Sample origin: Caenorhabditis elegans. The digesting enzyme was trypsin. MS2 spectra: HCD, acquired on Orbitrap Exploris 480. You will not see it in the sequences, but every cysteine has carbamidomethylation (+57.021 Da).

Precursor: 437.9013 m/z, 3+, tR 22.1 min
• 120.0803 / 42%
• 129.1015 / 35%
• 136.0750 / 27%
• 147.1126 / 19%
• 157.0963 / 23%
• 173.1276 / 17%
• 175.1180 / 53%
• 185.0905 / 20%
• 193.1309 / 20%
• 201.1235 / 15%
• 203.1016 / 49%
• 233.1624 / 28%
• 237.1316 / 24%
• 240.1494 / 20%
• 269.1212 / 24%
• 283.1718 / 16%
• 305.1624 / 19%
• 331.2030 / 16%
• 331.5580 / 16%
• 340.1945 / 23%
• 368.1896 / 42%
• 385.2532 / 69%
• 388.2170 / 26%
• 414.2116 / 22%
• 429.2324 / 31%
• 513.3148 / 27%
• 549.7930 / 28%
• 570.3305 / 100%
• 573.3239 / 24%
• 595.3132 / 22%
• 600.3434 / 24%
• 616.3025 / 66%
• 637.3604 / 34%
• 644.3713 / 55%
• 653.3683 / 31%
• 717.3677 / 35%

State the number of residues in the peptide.
14 amino acid residues.

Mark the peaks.
570.3305 (y6), 385.2532 (y3), 175.1180 (y1), 368.1896 (b5), 717.3677 (y7), 129.1015 (a2), 653.3683 (y7-CH4SO), 549.7930 (y11 2+), 513.3148 (y5), 269.1212 (GGPG internal), 157.0963 (b2), 340.1945 (a5), 595.3132 (b7), 193.1309 (y3 2+)

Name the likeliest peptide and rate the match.
VGGPGVQM(+15.99)GGAPIR
Confidence: near certain
Not ruled out: n/a